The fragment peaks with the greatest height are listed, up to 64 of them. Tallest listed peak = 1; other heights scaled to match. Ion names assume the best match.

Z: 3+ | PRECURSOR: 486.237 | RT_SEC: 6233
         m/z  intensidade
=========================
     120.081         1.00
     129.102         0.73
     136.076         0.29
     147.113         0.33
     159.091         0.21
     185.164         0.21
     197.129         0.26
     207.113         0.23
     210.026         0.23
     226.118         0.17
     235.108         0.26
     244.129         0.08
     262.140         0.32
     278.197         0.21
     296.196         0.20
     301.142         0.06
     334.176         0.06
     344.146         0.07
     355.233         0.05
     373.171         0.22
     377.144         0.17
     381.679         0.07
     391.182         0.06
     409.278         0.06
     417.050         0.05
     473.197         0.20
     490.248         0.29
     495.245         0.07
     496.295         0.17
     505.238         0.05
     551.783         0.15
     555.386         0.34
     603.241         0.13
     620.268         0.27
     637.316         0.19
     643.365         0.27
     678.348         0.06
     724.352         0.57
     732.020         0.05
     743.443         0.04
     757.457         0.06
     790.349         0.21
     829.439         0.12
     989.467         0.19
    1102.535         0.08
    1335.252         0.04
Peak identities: y(1) at 147.113 | y(2) at 262.140 | y(3) at 391.182 | y(4) at 490.248 | y(5) at 637.316 | y(6) at 724.352 | b(2) at 244.129 | b(4) at 473.197 | b(5) at 620.268 | y(1)-H2O at 129.102 | y(3)-H2O at 373.171 | b(2)-H2O at 226.118 | b(5)-NH3 at 603.241 | internal SF-CO at 207.113 | internal SF at 235.108 | internal SFV at 334.176 | internal VED at 344.146 | internal NDF at 377.144 | internal KNDF at 505.238 | Imm-F at 120.081
Interpretation: DKNDFISFVEDK
Probability correct: 99%
Not ruled out: none
Modifications: none
Formula: C65H97N15O23
Cleavages seen: 9 of 11
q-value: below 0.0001
Protein: Thioredoxin-related transmembrane protein 1 (dpy-11, G5EC91)
Protein positions: 114-125
Order taken from the database: D1-K2, N3-D4

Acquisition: Organism(s): Caenorhabditis elegans. The sample: material: whole worms; extract: tryptic digest of worm lysate. Digestion: trypsin. MS used: Q Exactive.